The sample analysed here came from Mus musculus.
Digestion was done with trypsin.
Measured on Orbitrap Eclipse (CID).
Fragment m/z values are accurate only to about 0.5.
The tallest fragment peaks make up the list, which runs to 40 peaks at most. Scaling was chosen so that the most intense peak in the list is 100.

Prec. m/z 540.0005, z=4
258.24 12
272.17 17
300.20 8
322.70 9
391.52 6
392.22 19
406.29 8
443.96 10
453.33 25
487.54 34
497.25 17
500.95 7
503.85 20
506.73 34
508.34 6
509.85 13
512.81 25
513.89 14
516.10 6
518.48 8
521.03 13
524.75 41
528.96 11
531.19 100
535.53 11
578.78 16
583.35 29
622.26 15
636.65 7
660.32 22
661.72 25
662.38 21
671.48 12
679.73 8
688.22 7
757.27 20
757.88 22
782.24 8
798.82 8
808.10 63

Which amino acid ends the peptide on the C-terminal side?
R = arginine.

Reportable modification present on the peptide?
Yes, this peptide has a TMTpro tag on the N-terminus, carbamidomethylation on C10 and carbamidomethylation on C13.

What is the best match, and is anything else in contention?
{"[+304.2071]-THTGERPYEC[+57.0215]TEC[+57.0215]GR": "very high, 99%"}

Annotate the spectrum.
b2++ 272.17, b3++ 322.70, y3 392.22, b1 406.29, b10+++ 512.81, y4 521.03, precursor-H2O++++ 535.53, y5 622.26, b9++ 688.22, y12++ 757.27, y6 782.24, y13++ 808.10

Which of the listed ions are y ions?
y3, y4, y5, y6, y12 and y13.